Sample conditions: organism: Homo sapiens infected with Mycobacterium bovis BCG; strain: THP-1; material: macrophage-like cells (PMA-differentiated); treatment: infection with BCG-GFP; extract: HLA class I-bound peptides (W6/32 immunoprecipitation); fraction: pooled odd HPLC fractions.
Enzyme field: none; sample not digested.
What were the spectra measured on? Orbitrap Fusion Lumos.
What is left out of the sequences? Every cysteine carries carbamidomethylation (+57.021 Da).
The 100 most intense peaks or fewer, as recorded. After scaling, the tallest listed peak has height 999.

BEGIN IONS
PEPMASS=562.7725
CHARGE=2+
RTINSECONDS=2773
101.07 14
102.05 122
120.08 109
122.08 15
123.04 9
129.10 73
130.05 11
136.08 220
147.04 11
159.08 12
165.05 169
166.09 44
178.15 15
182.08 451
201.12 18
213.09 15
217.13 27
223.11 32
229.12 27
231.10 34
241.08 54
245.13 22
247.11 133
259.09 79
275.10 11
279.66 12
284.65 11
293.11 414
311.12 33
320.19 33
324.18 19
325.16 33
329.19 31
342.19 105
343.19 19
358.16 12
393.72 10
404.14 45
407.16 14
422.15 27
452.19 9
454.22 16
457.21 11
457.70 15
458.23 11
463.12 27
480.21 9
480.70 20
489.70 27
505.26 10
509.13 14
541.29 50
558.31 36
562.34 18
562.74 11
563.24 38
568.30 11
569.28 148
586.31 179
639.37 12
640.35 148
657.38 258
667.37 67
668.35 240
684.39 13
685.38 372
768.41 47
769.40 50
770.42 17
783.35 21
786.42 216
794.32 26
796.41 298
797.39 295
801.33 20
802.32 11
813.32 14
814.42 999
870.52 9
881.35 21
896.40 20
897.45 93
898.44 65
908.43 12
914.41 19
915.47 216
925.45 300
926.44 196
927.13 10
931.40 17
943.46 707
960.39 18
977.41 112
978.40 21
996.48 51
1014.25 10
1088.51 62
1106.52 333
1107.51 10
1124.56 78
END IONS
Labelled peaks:
* 182.08 = y1
* 311.12 = y2
* 783.35 = y6
* 996.48 = y8
* 342.19 = b3
* 586.31 = b5
* 685.38 = b6
* 814.42 = b7
* 943.46 = b8
* 293.11 = y2-H2O
* 422.15 = y3-H2O
* 324.18 = b3-H2O
* 325.16 = b3-NH3
* 568.30 = b5-H2O
* 569.28 = b5-NH3
* 284.65 = b5-H2O++
* 667.37 = b6-H2O
* 668.35 = b6-NH3
* 796.41 = b7-H2O
* 797.39 = b7-NH3
* 925.45 = b8-H2O
* 926.44 = b8-NH3
* 101.07 = a1
* 558.31 = a5
* 657.38 = a6
* 786.42 = a7
* 915.47 = a8
* 201.12 = int VE-CO
* 217.13 = int PF-CO
* 229.12 = int VE
* 231.10 = int EE-CO
* 241.08 = int EE-H2O
* 245.13 = int PF
* 259.09 = int EE
* 358.16 = int VEE
* 102.05 = imm E
* 120.08 = imm F
* 136.08 = imm Y
* 343.19 = b3 M+1
Interpretation: QGRPFVEEY 99%
Mods: none; Calculated mass: 1123.5298 Da; Backbone bonds with an ion: 6 of 8; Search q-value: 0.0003; Protein: Rab-like protein 6 (RABL6, Q3YEC7); Protein positions: 64-72; Observed mass: 1123.530 Da; Order not shown by the fragments: G2-R3, P4-F5